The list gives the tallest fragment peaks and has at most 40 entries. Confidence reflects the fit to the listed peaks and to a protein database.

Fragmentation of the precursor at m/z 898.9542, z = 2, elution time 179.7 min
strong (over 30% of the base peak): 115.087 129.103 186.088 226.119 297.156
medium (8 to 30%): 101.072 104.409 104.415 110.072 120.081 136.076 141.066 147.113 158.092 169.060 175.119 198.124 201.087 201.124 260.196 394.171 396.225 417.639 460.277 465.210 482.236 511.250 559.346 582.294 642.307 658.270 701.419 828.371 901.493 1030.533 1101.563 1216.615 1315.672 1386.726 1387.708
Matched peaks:
101.07 → immonium Q
129.10 → y1-H2O
147.11 → y1
158.09 → a2
169.06 → b2-NH3
186.09 → b2
260.20 → y2
297.16 → internal-PQA
394.17 → b4-NH3
396.23 → internal-PQAV
460.28 → y4
465.21 → b5-NH3
482.24 → b5
511.25 → internal-PQAVD
559.35 → y5
701.42 → y7
901.49 → y9
1030.53 → y10
1101.56 → y11
1216.62 → y12
1315.67 → y13
1386.73 → y14
Match: ANPQAVDAEAEAAVAELK
Certainty: 99%
Modified residues: none
Elemental formula: C76H125N21O29
Monoisotopic mass: 1795.8952 Da
Precursor mass error: -0.8 ppm
Share of listed intensity explained: 56%
Backbone bonds with an ion: 12 of 17
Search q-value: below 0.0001
From protein: Valine--tRNA ligase (valS, Q7WHM6)
Location: 801-818
Taxon: Bordetella bronchiseptica
Order not fixed by the main ion series: A1-N2, P3-Q4, A10-E11, A15-E16

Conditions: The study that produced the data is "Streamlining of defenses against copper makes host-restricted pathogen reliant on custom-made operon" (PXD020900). This sample is of Bordetella bronchiseptica origin. Peptides were produced with trypsin as the protease. Data acquired on Q Exactive.